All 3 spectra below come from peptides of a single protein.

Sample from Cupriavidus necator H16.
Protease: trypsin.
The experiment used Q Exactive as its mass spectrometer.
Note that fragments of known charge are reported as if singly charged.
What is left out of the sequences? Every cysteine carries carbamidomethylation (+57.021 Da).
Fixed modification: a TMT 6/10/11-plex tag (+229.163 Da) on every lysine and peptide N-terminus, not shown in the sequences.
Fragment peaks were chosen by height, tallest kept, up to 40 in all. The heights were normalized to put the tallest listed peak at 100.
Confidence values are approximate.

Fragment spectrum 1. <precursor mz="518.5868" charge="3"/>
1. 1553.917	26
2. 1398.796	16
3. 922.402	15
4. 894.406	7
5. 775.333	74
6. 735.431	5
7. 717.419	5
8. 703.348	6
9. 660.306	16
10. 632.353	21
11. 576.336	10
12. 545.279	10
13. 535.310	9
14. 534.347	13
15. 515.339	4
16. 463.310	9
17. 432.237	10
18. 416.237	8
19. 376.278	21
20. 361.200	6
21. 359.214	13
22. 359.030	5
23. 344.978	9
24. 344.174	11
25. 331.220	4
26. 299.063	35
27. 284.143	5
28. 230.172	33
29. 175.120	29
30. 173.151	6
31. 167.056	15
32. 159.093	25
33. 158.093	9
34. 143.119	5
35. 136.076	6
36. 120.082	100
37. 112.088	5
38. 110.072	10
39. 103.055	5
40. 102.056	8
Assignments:
* 175.120 = y1
* 361.200 = y2
* 432.237 = y3
* 632.353 = y5
* 359.214 = b1
* 416.237 = b2
* 545.279 = b3
* 660.306 = b4
* 775.333 = b5
* 922.402 = b6
* 158.093 = y1-NH3
* 344.174 = y2-NH3
* 331.220 = a1
* 894.406 = a6
* 102.056 = Imm-E
* 112.088 = Imm-R-NH3
* 120.082 = Imm-F
* 159.093 = Imm-W
* 230.172 = whole tag
Proposed sequence: EGEDDFLSAWR (very strong)

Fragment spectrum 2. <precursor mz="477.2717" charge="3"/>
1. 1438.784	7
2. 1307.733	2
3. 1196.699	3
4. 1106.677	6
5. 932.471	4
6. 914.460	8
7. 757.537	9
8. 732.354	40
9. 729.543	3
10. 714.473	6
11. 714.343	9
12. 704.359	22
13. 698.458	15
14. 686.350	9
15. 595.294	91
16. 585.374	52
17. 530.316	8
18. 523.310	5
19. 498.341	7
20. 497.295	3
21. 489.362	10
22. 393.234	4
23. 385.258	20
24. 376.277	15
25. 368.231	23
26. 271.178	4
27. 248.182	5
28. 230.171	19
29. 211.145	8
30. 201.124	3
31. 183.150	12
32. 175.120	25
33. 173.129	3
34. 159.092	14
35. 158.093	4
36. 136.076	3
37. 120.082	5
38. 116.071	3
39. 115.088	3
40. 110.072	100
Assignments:
* 175.120 = y1
* 385.258 = y3
* 498.341 = y4
* 585.374 = y5
* 698.458 = y6
* 393.234 = b1
* 595.294 = b3
* 732.354 = b4
* 932.471 = b6
* 158.093 = y1-NH3
* 271.178 = y2-NH3
* 368.231 = y3-NH3
* 714.343 = b4-H2O
* 914.460 = b6-H2O
* 704.359 = a4
* 173.129 = int IS-CO
* 183.150 = int LP-CO
* 201.124 = int IS
* 211.145 = int LP
* 110.072 = Imm-H
* 136.076 = Imm-Y
* 230.171 = whole tag
Proposed sequence: YSDHISLPIR (very strong)

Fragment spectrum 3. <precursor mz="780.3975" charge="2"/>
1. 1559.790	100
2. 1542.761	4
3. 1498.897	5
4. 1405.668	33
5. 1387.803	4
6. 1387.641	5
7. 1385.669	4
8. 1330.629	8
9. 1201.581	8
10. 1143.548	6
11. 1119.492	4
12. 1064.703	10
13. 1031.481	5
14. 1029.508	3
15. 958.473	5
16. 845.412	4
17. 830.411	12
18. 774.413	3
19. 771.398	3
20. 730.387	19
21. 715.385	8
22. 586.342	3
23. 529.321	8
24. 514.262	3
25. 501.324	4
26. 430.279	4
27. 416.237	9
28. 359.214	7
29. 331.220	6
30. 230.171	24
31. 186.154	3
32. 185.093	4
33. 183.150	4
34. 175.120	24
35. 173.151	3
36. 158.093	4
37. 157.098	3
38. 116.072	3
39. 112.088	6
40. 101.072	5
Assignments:
* 175.120 = y1
* 730.387 = y6
* 845.412 = y7
* 1031.481 = y9
* 1201.581 = y11
* 359.214 = b1
* 416.237 = b2
* 529.321 = b3
* 586.342 = b4
* 715.385 = b5
* 830.411 = b6
* 958.473 = b7
* 1029.508 = b8
* 1143.548 = b9
* 1385.669 = b11
* 158.093 = y1-NH3
* 514.262 = y4-NH3
* 331.220 = a1
* 501.324 = a3
* 771.398 = prec-H2O++
* 1559.790 = prec
* 101.072 = Imm-Q
* 112.088 = Imm-R-NH3
* 230.171 = whole tag
Proposed sequence: EGIGEDQANLER (very strong)

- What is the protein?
  Chaperone protein HtpG (htpG, Q0K8D7).

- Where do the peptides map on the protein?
  EGEDDFLSAWR (183-193), YSDHISLPIR (201-210), EGIGEDQANLER (393-404).

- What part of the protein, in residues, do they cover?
  Together they cover 33 out of 633 residues (5%).